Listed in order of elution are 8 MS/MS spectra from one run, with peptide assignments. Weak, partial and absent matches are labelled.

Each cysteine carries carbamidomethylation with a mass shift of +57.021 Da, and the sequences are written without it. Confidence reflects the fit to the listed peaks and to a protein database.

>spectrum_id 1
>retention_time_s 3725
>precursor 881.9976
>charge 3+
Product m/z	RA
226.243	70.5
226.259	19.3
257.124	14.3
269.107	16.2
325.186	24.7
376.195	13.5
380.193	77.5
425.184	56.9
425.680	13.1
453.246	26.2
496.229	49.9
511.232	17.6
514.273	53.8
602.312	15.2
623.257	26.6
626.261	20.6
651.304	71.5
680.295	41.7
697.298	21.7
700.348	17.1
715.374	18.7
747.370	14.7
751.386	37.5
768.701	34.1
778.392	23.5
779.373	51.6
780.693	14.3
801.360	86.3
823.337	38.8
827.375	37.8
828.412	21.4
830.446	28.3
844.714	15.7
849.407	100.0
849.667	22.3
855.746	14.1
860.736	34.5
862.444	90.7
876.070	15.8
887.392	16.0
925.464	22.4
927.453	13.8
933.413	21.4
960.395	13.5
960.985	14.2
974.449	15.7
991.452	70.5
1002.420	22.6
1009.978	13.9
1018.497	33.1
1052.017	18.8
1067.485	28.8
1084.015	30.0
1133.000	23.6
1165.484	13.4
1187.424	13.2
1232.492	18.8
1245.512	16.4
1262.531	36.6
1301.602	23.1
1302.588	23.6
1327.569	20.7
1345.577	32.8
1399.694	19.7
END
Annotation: 887.392: y6 | 1002.420: y7 +D | 1165.484: y8 +Y | 1262.531: y9 +P | 680.295: y10^2+ +P | 823.337: b7 | 1245.512: y9-NH3 | 623.257: y9-NH3^2+ | 1187.424: b10-H3PO4
Proposed sequence: ANSYHSYS[+79.9663]QS[+79.9663]PPYDYQYEER
Posterior probability: 0.60
Alternative assignments: ANS[+79.9663]YHSYS[+79.9663]QSPPYDYQYEER [0.05]; ANS[+79.9663]YHSYSQS[+79.9663]PPYDYQYEER [0.05]; ANS[+79.9663]YHS[+79.9663]YSQSPPYDYQYEER [0.05]
The peaks do not settle the modification site.

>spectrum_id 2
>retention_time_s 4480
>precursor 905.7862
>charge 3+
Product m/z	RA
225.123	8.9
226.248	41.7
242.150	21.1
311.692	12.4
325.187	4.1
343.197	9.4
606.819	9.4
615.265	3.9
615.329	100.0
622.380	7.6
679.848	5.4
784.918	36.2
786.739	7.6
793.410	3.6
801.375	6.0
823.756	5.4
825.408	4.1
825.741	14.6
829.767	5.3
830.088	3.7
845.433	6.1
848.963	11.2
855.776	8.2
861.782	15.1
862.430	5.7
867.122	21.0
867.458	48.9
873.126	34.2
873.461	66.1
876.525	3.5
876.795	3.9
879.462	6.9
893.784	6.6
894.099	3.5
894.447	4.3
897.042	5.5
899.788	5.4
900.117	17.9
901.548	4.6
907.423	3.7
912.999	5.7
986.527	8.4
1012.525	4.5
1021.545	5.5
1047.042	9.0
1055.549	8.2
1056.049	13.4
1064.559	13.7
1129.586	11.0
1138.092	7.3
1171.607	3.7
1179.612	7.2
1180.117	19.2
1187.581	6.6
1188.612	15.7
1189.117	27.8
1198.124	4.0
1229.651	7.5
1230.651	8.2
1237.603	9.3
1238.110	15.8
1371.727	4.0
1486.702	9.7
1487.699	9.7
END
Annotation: 622.380: y5 | 311.692: y5^2+ | 1229.651: y11 | 615.329: y11^2+ | 679.848: y12^2+ +E | 784.918: y14^2+ +PL | 848.963: y15^2+ +K | 912.999: y16^2+ +Q | 986.527: y17^2+ +F | 1237.603: y21^2+ | 825.408: y21^3+ | 242.150: b2 +LQ | 343.197: b3 +T | 1486.702: b12 | 606.819: y11-NH3^2+ | 1064.559: y19-H3PO4^2+ | 1138.092: y20-H3PO4^2+ | 1188.612: y21-H3PO4^2+ | 225.123: b2-NH3 | 325.187: b3-H2O | 1047.042: b19-H3PO4^2+ | 873.126: prec-H3PO4^3+ | 899.788: prec-H2O^3+ | 900.117: prec-NH3^3+ | 873.461: prec-H3PO4^3+ M+1 | 1189.117: y21-H3PO4^2+ M+1 | 1230.651: y11 M+1 | 1238.110: y21^2+ M+1 | 1487.699: b12 M+1
Proposed sequence: LQTFSS[+79.9663]FQKPLEPPNNNAPPRPR
Posterior probability: 0.50
Alternative assignments: LQTFS[+79.9663]SFQKPLEPPNNNAPPRPR [0.45]
The peaks do not settle the modification site.

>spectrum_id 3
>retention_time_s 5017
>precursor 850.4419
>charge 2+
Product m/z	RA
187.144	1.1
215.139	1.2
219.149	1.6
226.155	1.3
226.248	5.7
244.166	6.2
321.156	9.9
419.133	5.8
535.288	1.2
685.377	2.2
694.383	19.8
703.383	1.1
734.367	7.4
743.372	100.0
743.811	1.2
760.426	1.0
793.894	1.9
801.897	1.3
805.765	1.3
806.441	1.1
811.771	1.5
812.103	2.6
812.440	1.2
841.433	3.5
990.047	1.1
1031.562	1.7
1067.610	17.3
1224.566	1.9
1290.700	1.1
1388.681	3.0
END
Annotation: 244.166: y2 +PK | 760.426: y8 | 1067.610: y11 +PPI | 1388.681: y14 +PGS[+79.9663] | 743.372: y15^2+ +P | 793.894: y16^2+ +T | 215.139: b2 +LT | 226.155: y2-H2O | 1290.700: y14-H3PO4 | 694.383: y15-H3PO4^2+ | 734.367: y15-H2O^2+ | 535.288: b6-H3PO4 | 187.144: a2 | 841.433: prec-H2O^2+ | 419.133: int(PPGS[+79.9663])
Proposed sequence: LTPPGS[+79.9663]PPILSASGTPK
Posterior probability: 0.90
Alternative assignments: none
Modified residues: phosphorylation on S6
Explained intensity: 83%
Order taken from the database: P4-S6, P7-I9, L10-T15, P16-K17

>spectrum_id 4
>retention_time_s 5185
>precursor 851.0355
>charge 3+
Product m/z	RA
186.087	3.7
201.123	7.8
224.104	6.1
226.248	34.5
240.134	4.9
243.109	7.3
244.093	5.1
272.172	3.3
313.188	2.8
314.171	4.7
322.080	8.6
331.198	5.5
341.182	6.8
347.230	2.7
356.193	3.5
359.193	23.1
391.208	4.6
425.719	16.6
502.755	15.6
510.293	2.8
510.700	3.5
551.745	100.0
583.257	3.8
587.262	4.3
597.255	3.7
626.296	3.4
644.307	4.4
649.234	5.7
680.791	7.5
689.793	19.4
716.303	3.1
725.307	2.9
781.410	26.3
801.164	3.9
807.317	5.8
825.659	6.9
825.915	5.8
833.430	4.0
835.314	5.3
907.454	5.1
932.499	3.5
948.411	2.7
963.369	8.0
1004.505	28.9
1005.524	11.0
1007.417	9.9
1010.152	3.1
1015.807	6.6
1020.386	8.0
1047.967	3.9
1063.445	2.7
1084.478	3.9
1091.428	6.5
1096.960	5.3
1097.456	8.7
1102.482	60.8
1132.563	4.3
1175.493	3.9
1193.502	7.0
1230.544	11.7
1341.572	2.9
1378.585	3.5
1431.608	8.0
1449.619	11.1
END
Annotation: 347.230: y3 +TVK | 510.293: y4 +Y | 781.410: y7 +PSS | 391.208: y7^2+ | 948.411: y8 +S[+79.9663] | 1102.482: y10 +PG | 551.745: y10^2+ | 587.262: y11^2+ +A | 1230.544: y12 +G | 1096.960: y20^2+ | 201.123: b2 +LS | 359.193: b4 +GT | 644.307: b7 +PGM | 1007.417: b10 +TM[+15.9949]D | 1193.502: b11 +W | 1378.585: b13 +QG | 1449.619: b14 +A | 425.719: y8-H3PO4^2+ | 907.454: y9-H3PO4 | 1004.505: y10-H3PO4 | 1084.478: y10-H2O | 502.755: y10-H3PO4^2+ | 1132.563: y12-H3PO4 | 1341.572: y13-NH3 | 1047.967: y20-H3PO4^2+ | 240.134: b3-H2O | 341.182: b4-H2O | 626.296: b7-H2O | 1175.493: b11-H2O | 1431.608: b14-H2O | 331.198: a4 | 186.087: int(QG) | 322.080: int(PGS[+79.9663]) | 649.234: int(PGMTM[+15.9949]D) | 1097.456: y20^2+ M+1
Proposed sequence: LSGTPGMTM[+15.9949]DWQGAPGS[+79.9663]PSSYTVK
Posterior probability: 0.95
Alternative assignments: none
Modified residues: oxidation on M9 and phosphorylation on S17
Explained intensity: 69%
Order taken from the database: L1-S2, G3-T4, P5-M7, T8-D10, P15-G16, P18-S20, T22-K24

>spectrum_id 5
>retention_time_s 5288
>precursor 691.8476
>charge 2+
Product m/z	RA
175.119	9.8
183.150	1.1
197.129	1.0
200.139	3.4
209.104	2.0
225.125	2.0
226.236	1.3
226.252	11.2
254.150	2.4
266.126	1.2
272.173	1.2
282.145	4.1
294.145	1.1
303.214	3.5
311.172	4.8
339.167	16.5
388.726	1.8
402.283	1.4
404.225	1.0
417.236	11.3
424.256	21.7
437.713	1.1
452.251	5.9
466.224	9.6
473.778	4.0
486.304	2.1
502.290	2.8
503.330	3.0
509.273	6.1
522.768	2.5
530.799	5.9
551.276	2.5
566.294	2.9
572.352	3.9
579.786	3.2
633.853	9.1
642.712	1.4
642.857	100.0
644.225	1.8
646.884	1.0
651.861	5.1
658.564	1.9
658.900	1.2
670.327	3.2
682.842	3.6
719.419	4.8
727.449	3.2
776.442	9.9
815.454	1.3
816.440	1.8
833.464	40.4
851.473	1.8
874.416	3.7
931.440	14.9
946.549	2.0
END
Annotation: 175.119: y1 +R | 303.214: y2 +K | 402.283: y3 +V | 503.330: y4 +T | 670.327: y5 +S[+79.9663] | 874.416: y7 +GF | 437.713: y7^2+ | 931.440: y8 +G | 466.224: y8^2+ | 522.768: y9^2+ +I | 551.276: y10^2+ +G | 579.786: y11^2+ +G | 225.125: b2 +[-17.0265]-QL | 282.145: b3 +G | 339.167: b4 +G | 452.251: b5 +I | 509.273: b6 +G | 566.294: b7 +G | 486.304: y4-NH3 | 572.352: y5-H3PO4 | 719.419: y6-H3PO4 | 776.442: y7-H3PO4 | 388.726: y7-H3PO4^2+ | 833.464: y8-H3PO4 | 417.236: y8-H3PO4^2+ | 946.549: y9-H3PO4 | 473.778: y9-H3PO4^2+ | 502.290: y10-H3PO4^2+ | 530.799: y11-H3PO4^2+ | 197.129: a2 | 254.150: a3 | 311.172: a4 | 424.256: a5 | 642.857: prec-H3PO4^2+ | 682.842: prec-H2O^2+
Proposed sequence: [-17.0265]-QLGGIGGFS[+79.9663]TVKR
Posterior probability: 0.98
Alternative assignments: none
Modified residues: cyclisation to pyroglutamate on the N-terminus and phosphorylation on S9
Explained intensity: 86%
Order taken from the database: Q1-L2

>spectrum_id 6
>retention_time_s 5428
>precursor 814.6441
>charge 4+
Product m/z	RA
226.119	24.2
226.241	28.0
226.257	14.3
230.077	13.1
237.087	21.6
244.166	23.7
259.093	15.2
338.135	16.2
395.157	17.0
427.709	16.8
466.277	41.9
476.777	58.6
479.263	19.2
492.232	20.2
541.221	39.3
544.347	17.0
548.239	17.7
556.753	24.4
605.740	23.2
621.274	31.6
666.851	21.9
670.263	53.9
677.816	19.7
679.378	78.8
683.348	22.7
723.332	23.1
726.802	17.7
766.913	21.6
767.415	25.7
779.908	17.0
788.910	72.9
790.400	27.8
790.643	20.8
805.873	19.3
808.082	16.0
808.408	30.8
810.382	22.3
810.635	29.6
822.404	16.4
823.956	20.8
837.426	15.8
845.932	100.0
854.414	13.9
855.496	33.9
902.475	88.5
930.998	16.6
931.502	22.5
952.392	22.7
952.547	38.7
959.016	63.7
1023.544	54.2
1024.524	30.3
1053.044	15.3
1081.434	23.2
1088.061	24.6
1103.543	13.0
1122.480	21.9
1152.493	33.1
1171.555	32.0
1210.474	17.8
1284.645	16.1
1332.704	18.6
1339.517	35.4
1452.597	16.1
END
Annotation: 244.166: y2 +PK | 544.347: y5 +TAK | 855.496: y8 +PVD | 952.547: y9 +P | 476.777: y9^2+ | 1332.704: y12 +HDQ | 666.851: y12^2+ | 788.910: y14^2+ +PF | 845.932: y15^2+ +N | 902.475: y16^2+ +I | 959.016: y17^2+ +L | 1023.544: y18^2+ +E | 1088.061: y19^2+ +E | 952.392: b9 | 1081.434: b10 +E | 541.221: b10^2+ | 1210.474: b11 +E | 605.740: b11^2+ | 1339.517: b12 +E | 670.263: b12^2+ | 1452.597: b13 +L | 726.802: b13^2+ | 1152.493: b20^2+ | 779.908: y14-H2O^2+ | 837.426: y15-NH3^2+ | 683.348: b7-H3PO4 | 854.414: b9-H3PO4 | 427.709: b9-H3PO4^2+ | 492.232: b10-H3PO4^2+ | 556.753: b11-H3PO4^2+ | 621.274: b12-H3PO4^2+ | 677.816: b13-H3PO4^2+ | 810.382: prec-NH3^4+ | 226.119: int(QP) | 259.093: int(EE) | 810.635: prec-NH3^4+ M+1
Proposed sequence: DASRAS[+79.9663]LGNEEELINPFHDQPPVDTAKPK
Posterior probability: 0.55
Alternative assignments: DAS[+79.9663]RASLGNEEELINPFHDQPPVDTAKPK [0.35]
The peaks do not settle the modification site.

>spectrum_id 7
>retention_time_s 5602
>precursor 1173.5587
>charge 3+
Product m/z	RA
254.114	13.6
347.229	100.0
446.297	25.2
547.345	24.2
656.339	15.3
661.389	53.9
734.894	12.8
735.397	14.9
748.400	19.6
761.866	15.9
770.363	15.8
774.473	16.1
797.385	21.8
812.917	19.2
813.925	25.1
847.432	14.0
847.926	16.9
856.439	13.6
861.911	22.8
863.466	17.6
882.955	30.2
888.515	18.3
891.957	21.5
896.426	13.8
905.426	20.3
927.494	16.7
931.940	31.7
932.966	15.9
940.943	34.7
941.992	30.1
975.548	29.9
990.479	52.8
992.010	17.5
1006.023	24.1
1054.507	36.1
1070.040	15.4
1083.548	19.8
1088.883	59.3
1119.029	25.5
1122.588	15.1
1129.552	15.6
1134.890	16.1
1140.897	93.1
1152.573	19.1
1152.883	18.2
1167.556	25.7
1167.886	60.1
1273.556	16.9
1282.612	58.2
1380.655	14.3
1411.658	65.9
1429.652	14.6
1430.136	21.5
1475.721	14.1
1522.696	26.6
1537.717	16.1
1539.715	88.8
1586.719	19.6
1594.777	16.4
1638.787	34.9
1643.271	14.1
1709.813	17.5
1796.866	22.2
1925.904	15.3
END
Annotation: 347.229: y3 +ISK | 446.297: y4 +V | 547.345: y5 +T | 661.389: y6 +N | 774.473: y7 +I | 888.515: y8 +N | 975.548: y9 +S | 1122.588: y10 +M[+15.9949] | 1282.612: y11 +C | 1411.658: y12 +E | 1539.715: y13 +Q | 770.363: y13^2+ | 1638.787: y14 +V | 1709.813: y15 +A | 1796.866: y16 +S | 1925.904: y17 +E | 761.866: b14^2+ | 797.385: b15^2+ +A | 861.911: b16^2+ +E | 905.426: b17^2+ +S | 940.943: b18^2+ +A | 990.479: b19^2+ +V | 1054.507: b20^2+ +Q | 1119.029: b21^2+ +E | 1429.652: b26^2+ | 1586.719: b29^2+ +NTV | 1643.271: b30^2+ +I | 1475.721: y13-CH4SO | 1522.696: y13-NH3 | 254.114: b3-H2O | 656.339: b13-H3PO4^2+ | 748.400: b15-H3PO4^2+ | 812.917: b16-H3PO4^2+ | 856.439: b17-H3PO4^2+ | 896.426: b17-H2O^2+ | 891.957: b18-H3PO4^2+ | 931.940: b18-H2O^2+ | 1070.040: b21-H3PO4^2+ | 1380.655: b26-H3PO4^2+ | 1140.897: prec-H3PO4^3+ | 1167.556: prec-H2O^3+ | 1167.886: prec-NH3^3+
Proposed sequence: SSPPPEKPTAHLS[+79.9663]LAESAVQECM[+15.9949]SNINTVISK
Posterior probability: 0.70
Alternative assignments: SS[+79.9663]PPPEKPTAHLSLAESAVQECM[+15.9949]SNINTVISK [0.25]
The peaks do not settle the modification site.

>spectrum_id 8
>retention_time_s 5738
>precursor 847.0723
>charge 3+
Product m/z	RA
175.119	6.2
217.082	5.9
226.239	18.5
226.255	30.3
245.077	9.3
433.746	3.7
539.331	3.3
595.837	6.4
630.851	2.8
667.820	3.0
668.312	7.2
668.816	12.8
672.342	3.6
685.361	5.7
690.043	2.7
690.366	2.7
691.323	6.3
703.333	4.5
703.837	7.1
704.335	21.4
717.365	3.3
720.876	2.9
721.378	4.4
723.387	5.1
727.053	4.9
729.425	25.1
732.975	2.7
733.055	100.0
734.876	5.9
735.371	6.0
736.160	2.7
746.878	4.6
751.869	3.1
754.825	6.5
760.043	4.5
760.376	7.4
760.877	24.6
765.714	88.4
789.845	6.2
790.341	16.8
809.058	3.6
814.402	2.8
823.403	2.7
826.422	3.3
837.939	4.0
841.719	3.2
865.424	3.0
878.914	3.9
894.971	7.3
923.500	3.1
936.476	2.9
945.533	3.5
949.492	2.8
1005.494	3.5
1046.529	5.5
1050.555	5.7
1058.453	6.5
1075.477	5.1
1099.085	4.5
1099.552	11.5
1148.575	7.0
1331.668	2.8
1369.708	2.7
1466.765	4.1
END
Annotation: 175.119: y1 +R | 729.425: y7 | 433.746: y8^2+ +H | 923.500: y9 +G | 595.837: y12^2+ +GPL | 765.714: y21^3+ | 245.077: b2 +DE | 723.387: y14-H3PO4^2+ | 837.939: y16-H3PO4^2+ | 1050.555: y20-H3PO4^2+ | 1099.085: y21-H3PO4^2+ | 217.082: a2
Proposed sequence: DEPPTQVQTWS[+79.9663]GPLGHPITGVSR
Posterior probability: 0.85
Alternative assignments: none
Modified residues: phosphorylation on S11
Explained intensity: 28%
Taxon: Arabidopsis thaliana
Order taken from the database: D1-E2, P3-S11, G12-L14, P17-S22

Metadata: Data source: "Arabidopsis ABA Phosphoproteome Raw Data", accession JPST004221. The sample analysed here came from Arabidopsis thaliana. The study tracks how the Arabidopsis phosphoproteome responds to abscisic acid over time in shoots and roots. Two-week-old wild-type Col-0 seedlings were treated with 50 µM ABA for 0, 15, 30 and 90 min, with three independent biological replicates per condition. The sample: strain: Col-0; genotype: wild type; material: shoot; treatment: abscisic acid (ABA); dose: 50 µM; time: 90 min; extract: phosphopeptide enrichment (HAMMOC). Protein digestion was performed with trypsin. Spectra were recorded on Q Exactive using HCD fragmentation.